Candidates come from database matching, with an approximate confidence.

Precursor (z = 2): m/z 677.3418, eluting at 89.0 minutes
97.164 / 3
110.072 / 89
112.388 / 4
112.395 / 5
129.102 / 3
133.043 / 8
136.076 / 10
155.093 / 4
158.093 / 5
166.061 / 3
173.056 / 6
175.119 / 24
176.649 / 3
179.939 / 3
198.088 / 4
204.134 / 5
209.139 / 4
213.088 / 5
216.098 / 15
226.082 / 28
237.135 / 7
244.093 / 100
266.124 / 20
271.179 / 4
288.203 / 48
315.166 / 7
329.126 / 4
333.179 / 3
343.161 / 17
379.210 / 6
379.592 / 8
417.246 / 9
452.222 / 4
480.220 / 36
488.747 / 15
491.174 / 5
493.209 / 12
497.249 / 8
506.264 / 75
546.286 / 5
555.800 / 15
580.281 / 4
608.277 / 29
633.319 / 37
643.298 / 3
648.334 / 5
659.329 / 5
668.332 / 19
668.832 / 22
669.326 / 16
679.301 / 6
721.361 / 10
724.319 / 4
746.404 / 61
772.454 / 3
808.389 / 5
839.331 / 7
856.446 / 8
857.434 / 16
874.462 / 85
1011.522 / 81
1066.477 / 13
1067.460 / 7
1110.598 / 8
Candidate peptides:
1. [+27.9949]-GSAVHQLSEELR 85%
PTMs: formylation on the N-terminus; Molecular formula: C56H92N18O21; Mass error: +0.4 ppm; Share of listed intensity explained: 84%; Backbone bonds with an ion: 10 of 11; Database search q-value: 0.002; Protein's organism: Homo sapiens; Precursor neutral mass: 1352.669 Da
Annotation:
y1 +R 175.119
y2 +L 288.203
y3 +E 417.246
y4 +E 546.286
y5 +S 633.319
y6 +L 746.404
y7 +Q 874.462
y8 +H 1011.522
y8++ 506.264
y9 +V 1110.598
y9++ 555.800
b2 +[+27.9949]-GS 173.056
b3 +A 244.093
b4 +V 343.161
b5 +H 480.220
b6 +Q 608.277
b7 +L 721.361
b8 +S 808.389
b10 +EE 1066.477
y1-NH3 158.093
y2-NH3 271.179
y7-H2O 856.446
y7-NH3 857.434
b3-H2O 226.082
a3 216.098
a4 315.166
a5 452.222
a6 580.281
precursor-H2O++ 668.332
precursor-NH3++ 668.832
int. VH-CO 209.139
int. VH 237.135
int. HQ 266.124
int. HQL 379.210
imm. H 110.072

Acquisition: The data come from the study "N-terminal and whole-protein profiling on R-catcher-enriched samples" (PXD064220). The sample was taken from Homo sapiens. The proteins had been digested by trypsin. Acquired on Q Exactive with HCD.